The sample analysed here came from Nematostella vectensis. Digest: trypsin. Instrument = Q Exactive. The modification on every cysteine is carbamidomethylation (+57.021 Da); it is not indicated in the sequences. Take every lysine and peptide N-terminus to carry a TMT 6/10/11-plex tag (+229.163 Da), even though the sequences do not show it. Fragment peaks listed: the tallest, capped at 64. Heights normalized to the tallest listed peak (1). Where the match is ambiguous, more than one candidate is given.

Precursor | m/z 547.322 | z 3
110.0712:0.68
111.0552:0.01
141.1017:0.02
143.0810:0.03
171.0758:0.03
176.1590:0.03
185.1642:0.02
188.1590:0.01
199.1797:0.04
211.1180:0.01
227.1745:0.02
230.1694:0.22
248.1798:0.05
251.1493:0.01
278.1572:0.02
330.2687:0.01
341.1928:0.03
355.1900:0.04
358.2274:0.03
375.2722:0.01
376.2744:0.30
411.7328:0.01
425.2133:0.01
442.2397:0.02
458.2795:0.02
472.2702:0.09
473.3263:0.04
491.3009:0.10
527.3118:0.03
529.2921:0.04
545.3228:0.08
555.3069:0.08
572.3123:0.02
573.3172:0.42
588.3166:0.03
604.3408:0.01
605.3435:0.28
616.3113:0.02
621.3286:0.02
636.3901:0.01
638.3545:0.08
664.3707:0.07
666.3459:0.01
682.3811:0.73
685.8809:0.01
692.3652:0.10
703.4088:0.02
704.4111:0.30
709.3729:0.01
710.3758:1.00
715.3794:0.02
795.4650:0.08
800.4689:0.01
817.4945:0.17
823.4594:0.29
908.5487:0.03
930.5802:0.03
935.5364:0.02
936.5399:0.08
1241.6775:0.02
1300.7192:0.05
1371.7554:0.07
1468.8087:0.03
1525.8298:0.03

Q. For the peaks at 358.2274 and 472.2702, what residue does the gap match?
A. The gap equals 114.0428 and corresponds to asparagine (N), which has a residue mass of 114.0429.

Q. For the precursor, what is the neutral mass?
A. A neutral mass of 1638.944 Da follows from (m/z − 1.00728) × 3.

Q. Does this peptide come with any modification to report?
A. Nope.

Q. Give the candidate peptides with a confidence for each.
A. QNTHLIVNDK
How sure: 0.99

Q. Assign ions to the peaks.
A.
- 110.0712: H immonium
- 199.1797: internal-LI-CO
- 227.1745: internal-LI
- 230.1694: cleaved tag
- 251.1493: internal-HL
- 358.2274: b1
- 376.2744: y1
- 472.2702: b2
- 491.3009: y2
- 545.3228: a3
- 555.3069: b3-H2O
- 573.3172: b3
- 588.3166: y3-NH3
- 605.3435: y3
- 682.3811: a4
- 692.3652: b4-H2O
- 704.4111: y4
- 710.3758: b4
- 795.4650: a5
- 800.4689: y5-NH3
- 817.4945: y5
- 823.4594: b5
- 908.5487: a6
- 930.5802: y6
- 936.5399: b6